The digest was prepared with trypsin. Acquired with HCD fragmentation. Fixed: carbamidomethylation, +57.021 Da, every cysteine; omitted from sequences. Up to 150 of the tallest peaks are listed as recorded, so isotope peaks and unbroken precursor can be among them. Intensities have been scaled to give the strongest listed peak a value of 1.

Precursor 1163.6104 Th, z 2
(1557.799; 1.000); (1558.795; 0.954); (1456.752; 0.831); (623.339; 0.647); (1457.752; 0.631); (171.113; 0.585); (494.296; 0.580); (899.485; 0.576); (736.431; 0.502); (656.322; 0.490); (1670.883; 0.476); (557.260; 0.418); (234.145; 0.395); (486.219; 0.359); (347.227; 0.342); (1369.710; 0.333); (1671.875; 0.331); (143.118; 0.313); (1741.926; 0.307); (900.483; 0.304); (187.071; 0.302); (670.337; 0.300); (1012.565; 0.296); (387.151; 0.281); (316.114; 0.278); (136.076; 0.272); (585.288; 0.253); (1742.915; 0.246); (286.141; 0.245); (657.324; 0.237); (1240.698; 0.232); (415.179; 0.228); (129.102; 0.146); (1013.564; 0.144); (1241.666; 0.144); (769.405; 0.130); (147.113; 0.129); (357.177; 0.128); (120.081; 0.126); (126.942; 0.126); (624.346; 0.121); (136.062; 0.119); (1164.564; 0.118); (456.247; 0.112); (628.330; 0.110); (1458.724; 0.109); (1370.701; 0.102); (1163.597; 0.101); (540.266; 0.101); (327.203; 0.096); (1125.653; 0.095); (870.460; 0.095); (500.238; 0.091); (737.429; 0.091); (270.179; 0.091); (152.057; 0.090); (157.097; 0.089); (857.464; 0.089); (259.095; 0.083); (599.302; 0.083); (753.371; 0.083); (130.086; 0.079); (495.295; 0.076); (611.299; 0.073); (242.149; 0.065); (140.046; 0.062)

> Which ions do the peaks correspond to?
147.113 [y1 +K], 234.145 [y2 +S], 347.227 [y3 +L], 494.296 [y4 +F], 623.339 [y5 +E], 736.431 [y6 +L], 899.485 [y7 +Y], 1012.565 [y8 +L], 1125.653 [y9 +L], 1240.698 [y10 +D], 1369.710 [y11 +E], 1456.752 [y12 +S], 1557.799 [y13 +T], 1670.883 [y14 +L], 1741.926 [y15 +A], 171.113 [b2 +AV], 270.179 [b3 +V], 327.203 [b4 +G], 456.247 [b5 +E], 585.288 [b6 +E], 656.322 [b7 +A], 769.405 [b8 +L], 870.460 [b9 +T], 129.102 [y1-H2O], 130.086 [y1-NH3], 143.118 [a2], 628.330 [a7], 1163.597 [parent^2+], 157.097 [internal VG], 187.071 [internal GE], 286.141 [internal VGE], 316.114 [internal GEE], 387.151 [internal GEEA], 415.179 [internal VGEE], 120.081 [imm. F], 136.076 [imm. Y], 495.295 [y4 M+1], 624.346 [y5 M+1], 657.324 [b7 M+1], 737.429 [y6 M+1], 900.483 [y7 M+1], 1013.564 [y8 M+1], 1457.752 [y12 M+1], 1558.795 [y13 M+1], 1671.875 [y14 M+1], 1742.915 [y15 M+1]

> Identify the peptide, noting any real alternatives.
- AVVGEEALTSEDLLYLEFLSK [99%]

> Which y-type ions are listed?
y1, y2, y3, y4, y5, y6, y7, y8, y9, y10, y11, y12, y13, y14 and y15.

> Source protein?
Vacuolar proton pump subunit B (VHA55, A0A2B4S736), residues 420 to 440.

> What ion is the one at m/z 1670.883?
m/z 1670.883 is labelled y14, which refers to the last 14 residues (LTSEDLLYLEFLSK), charge 1+.